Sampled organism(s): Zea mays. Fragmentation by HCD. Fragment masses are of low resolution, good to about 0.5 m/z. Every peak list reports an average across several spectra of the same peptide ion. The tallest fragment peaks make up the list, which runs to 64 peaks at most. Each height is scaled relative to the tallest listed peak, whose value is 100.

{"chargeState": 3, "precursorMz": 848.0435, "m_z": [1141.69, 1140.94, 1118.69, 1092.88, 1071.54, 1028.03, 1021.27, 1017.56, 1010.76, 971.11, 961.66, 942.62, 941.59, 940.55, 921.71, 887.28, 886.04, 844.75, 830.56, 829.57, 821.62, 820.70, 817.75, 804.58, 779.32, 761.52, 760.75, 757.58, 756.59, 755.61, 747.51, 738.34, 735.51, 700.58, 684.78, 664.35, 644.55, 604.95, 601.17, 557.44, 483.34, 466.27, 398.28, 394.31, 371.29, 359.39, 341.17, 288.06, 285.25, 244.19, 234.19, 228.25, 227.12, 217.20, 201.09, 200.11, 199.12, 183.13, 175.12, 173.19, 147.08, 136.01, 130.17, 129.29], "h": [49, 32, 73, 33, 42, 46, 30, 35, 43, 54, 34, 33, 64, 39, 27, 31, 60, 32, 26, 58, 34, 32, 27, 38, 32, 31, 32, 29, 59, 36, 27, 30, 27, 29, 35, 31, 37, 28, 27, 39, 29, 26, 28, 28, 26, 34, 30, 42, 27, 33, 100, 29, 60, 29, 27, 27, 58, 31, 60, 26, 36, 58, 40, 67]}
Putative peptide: NFPENGIIAC[Carbamidomethyl]MSHNTDALYC[Carbamidomethyl]SK - very high, 99%
Chemical formula: C107H164N30O36S3; Share of listed intensity explained: 30%
Fragment annotation: 136.01 (Imm-Y), 147.08 (y1), 217.20 (y2-NH3), 234.19 (y2), 341.17 (b3-H2O), 359.39 (b3), 371.29 (y6²⁺), 394.31 (y3), 557.44 (y4), 604.95 (y10²⁺), 829.57 (y14²⁺), 886.04 (y15²⁺), 971.11 (y17²⁺), 1028.03 (y18²⁺), 1071.54 (y9), 1092.88 (y19²⁺), 1140.94 (y20²⁺)